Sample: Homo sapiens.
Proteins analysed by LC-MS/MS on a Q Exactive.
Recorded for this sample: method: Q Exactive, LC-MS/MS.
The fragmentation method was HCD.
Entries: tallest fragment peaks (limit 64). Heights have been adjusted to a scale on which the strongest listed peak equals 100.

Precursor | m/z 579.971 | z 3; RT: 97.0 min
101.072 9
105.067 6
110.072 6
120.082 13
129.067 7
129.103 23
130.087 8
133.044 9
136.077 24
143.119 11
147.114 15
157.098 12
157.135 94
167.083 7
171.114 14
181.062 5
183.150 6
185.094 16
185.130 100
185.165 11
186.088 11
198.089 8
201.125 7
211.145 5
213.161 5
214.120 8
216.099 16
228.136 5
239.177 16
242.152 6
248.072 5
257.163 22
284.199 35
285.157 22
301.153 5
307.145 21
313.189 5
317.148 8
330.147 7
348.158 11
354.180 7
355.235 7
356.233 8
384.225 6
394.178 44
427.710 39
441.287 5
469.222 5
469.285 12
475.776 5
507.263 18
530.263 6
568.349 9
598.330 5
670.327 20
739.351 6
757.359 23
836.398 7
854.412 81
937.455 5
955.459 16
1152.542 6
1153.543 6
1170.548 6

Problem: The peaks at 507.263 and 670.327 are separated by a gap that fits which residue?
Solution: A difference of 163.064 is observed; it matches tyrosine (Y), residue mass 163.063.

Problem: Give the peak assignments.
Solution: {"immonium Q": 101.072, "int(AG)": 129.067, "y_1-H2O": 129.103, "y_1-NH3": 130.087, "immonium C(cam)": 133.044, "immonium Y": 136.077, "int(VA-CO)": 143.119, "y_1": 147.114, "int(GV)": 157.098, "a_2": 157.135, "int(PS-H2O)": 167.083, "int(VA)": 171.114, "int(PS)": 185.094, "b_2": 185.130, "int(LV-CO)": 185.165, "int(AGG)": 186.088, "int(SQ-H2O)": 198.089, "int(LS)": 201.125, "int(LV)": 213.161, "int(GGV)": 214.120, "int(SQ)": 216.099, "int(VAG)": 228.136, "int(SC(+57.02))": 248.072, "b_3": 284.199, "int(VAGG)": 285.157, "int(GGVS)": 301.153, "y_2": 307.145, "int(SQT)": 317.148, "int(PSY-H2O)": 330.147, "int(PSY)": 348.158, "b_4": 355.235, "y_3": 394.178, "y_7++": 427.710, "a_6": 441.287, "b_6": 469.285, "y_4": 507.263, "b_7": 568.349, "y_5": 670.327, "y_6-H2O": 739.351, "y_6": 757.359, "y_7-H2O": 836.398, "y_7": 854.412, "y_8-H2O": 937.455, "y_8": 955.459, "y_10-H2O": 1152.542, "y_10-H2O M+1": 1153.543, "y_10": 1170.548}

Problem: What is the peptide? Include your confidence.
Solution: ALVAGGVSQTPSYLSC(+57.02)K
Match probability: 99%
Could also be: none

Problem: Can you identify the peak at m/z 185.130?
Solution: m/z 185.130 is b_2: the first 2 residues (AL), charge 1+.

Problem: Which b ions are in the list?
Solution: b2, b3, b4, b6 and b7.

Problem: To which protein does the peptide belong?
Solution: Betaine--homocysteine S-methyltransferase 1 (BHMT, Q93088), residues 116 to 132.